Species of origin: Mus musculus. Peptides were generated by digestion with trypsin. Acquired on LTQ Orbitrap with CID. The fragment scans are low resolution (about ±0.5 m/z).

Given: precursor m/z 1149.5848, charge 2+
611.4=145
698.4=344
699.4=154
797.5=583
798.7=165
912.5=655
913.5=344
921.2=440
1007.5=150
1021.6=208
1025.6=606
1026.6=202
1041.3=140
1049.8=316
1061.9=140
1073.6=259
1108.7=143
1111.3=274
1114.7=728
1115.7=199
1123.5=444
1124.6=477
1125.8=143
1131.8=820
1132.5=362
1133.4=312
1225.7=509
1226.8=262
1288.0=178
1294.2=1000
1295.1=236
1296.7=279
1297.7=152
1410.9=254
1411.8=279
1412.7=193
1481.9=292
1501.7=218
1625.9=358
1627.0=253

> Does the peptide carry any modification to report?
No.

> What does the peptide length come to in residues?
24 residues long.

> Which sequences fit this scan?
SLGSLSQGSANATVLDVAQTGGHK - 99%

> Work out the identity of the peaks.
698.4	y(7)
699.4	y(7) M+1
797.5	y(8)
798.7	y(8) M+1
912.5	y(9)
913.5	y(9) M+1
921.2	y(19)++
1007.5	y(10)-H2O
1025.6	y(10)
1026.6	y(10) M+1
1049.8	y(22)++
1073.6	b(12)
1124.6	y(11)
1125.8	y(11) M+1
1225.7	y(12)
1226.8	y(12) M+1
1296.7	y(13)
1297.7	y(13) M+1
1410.9	y(14)
1411.8	y(14) M+1
1481.9	y(15)
1501.7	b(16)
1625.9	y(17)
1627.0	y(17) M+1

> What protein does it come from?
Rap guanine nucleotide exchange factor 2 (Rapgef2, Q8CHG7), residues 930 to 953.

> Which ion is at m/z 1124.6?
The peak at m/z 1124.6 is y(11): the last 11 residues (VLDVAQTGGHK), charge 1+.

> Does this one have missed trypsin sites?
None present.

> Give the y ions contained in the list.
y7, y8, y9, y10, y11, y12, y13, y14, y15, y17, y19 and y22.